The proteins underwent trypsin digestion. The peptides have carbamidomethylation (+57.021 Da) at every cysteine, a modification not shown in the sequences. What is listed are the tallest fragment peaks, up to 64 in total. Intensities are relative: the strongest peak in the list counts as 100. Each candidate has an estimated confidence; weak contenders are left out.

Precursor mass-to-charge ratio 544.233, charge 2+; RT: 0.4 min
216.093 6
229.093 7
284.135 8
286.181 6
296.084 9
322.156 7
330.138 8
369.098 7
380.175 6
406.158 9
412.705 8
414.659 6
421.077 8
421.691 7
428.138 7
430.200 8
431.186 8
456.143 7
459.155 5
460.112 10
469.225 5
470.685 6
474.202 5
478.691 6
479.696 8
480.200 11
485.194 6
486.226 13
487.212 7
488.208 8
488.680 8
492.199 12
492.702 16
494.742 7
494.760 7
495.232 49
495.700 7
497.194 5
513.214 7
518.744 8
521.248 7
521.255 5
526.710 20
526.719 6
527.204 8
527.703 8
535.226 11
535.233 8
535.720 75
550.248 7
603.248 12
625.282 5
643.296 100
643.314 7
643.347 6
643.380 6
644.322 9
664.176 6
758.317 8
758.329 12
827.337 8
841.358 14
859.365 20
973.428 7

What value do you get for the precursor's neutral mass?
Applying (m/z − 1.00728) × 2 yields 1086.451 Da.

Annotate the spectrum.
y4 (643.296), y4 2+ (322.156), y5 (758.329), y6 (859.365), y7 (973.428), y7 2+ (487.212), b2 (229.093), b3 (330.138), y4-H2O (625.282), y6-H2O (841.358), y7-NH3 2+ (478.691), b4-NH3 (428.138), precursor-H2O 2+ (535.226), precursor-NH3 2+ (535.720)

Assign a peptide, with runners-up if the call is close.
1) NNTDPY[Phospho]KR	98%

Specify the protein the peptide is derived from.
Nuclear pore complex protein Nup93 (NUP93, Q8N1F7), residues 381 to 388.

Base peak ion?
That peak, m/z 643.296, is y4: the last 4 residues (PYKR), charge 1+.

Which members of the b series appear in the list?
b2 and b3.

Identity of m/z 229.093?
The signal at m/z 229.093 is annotated b2: the first 2 residues (NN), charge 1+.